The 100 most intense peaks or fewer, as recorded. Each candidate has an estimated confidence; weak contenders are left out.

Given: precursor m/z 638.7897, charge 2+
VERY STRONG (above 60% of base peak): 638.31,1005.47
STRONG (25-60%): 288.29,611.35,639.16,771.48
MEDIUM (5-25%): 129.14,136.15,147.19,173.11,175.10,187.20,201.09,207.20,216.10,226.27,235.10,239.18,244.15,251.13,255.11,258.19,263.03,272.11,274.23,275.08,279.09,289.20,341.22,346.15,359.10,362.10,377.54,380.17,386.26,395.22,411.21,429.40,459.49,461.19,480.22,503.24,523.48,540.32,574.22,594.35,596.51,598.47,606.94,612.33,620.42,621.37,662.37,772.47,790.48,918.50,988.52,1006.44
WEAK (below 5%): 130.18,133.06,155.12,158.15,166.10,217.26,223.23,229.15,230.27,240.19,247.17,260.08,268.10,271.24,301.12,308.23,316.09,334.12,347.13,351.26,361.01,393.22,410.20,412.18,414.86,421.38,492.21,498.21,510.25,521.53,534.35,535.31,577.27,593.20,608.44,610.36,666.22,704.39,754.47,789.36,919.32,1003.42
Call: DGVSFC[Carbamidomethyl]AEHVR, probability 0.99
Formula: C53H81N17O18S | Calculated mass: 1275.5666 Da | Bonds covered: 9 of 10 | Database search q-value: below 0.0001 | Protein's organism: Homo sapiens | Stretches of unproven order: D1-G2
Fragment ions: y8 (1005.47); y6 (771.48); y5 (611.35); y1 (175.10); y7 (918.50); b2 (173.11); y3 (411.21); b3 (272.11); y8 13C (1006.44); y6²⁺ (386.26); a3 (244.15); b4-H2O (341.22); y2 (274.23); y4 (540.32); y6 13C (772.47); y8²⁺ (503.24); b4 (359.10); y5 13C (612.33); y5-NH3 (594.35); y7 13C (919.32); y3 13C (412.18); b6 (666.22); y1-NH3 (158.15); b2-H2O (155.12); y3-H2O (393.22); b9 (1003.42)

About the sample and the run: This sample is of Homo sapiens origin. Sample details: run type: fraction series; strain: HCCLM3; material: cultured cells; health: hepatocellular carcinoma; medium: DMEM with 10% fetal bovine serum; extract: whole-cell lysate tryptic peptides, high-pH reversed-phase fractionated; fraction: 2. Digestion protease: trypsin. Fragmentation by HCD; spectra measured on Q Exactive HF. Fragment masses are of low resolution, good to about 0.5 m/z.